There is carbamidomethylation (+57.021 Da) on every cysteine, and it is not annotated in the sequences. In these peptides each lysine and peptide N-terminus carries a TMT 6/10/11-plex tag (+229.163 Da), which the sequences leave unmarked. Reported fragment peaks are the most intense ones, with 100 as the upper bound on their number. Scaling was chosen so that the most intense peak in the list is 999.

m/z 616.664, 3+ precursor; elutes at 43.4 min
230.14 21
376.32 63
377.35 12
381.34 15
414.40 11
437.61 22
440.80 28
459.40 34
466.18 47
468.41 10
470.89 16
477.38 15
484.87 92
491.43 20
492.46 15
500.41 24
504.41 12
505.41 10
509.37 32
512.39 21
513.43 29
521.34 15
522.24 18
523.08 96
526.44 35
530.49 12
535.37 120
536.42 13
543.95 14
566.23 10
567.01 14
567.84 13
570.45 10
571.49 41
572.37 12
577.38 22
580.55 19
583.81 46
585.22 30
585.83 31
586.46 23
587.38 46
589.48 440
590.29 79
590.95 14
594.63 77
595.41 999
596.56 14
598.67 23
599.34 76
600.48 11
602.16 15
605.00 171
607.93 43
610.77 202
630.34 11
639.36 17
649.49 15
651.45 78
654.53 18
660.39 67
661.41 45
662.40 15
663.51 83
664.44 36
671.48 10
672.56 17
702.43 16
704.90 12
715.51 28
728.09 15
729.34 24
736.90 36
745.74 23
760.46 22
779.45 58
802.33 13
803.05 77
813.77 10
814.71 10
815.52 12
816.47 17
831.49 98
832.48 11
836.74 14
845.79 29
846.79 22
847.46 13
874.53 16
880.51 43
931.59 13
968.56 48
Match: VLEMEHTQQM[Oxidation]K (confidence 99%)
Modifications: oxidation on M10; Theoretical neutral mass: 1846.9687 Da; Explained intensity: 26%; Backbone bonds with an ion: 8 of 10; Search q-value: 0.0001; Neutral mass: 1846.970 Da; Residues whose order the peaks leave open: L2-E3, M4-E5
Peak assignments: 376.32: y1 | 651.45: y3 | 779.45: y4 | 880.51: y5 | 440.80: y5^2 | 509.37: y6^2 | 760.46: y10^2 | 571.49: b3 | 831.49: b5 | 968.56: b6 | 484.87: b6^2 | 535.37: b7^2 | 599.34: b8^2 | 663.51: b9^2 | 736.90: b10^2 | 610.77: p-18^3 | 377.35: y1 iso1 | 572.37: b3 iso1 | 832.48: b5 iso1

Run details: The sample was taken from Homo sapiens. Sample conditions: run type: fraction series; strain: Jurkat; material: cells; health: T-cell acute lymphoblastic leukemia cell line; time: 4 hours; tmt channels: vehicle (DMSO) x3, ALV1 1 µM, ALV2 1 µM; fraction: 8. For digestion, trypsin was used. Instrument: Orbitrap Fusion Lumos (fragmentation by CID). MS2 resolution: low (0.5 m/z tolerance).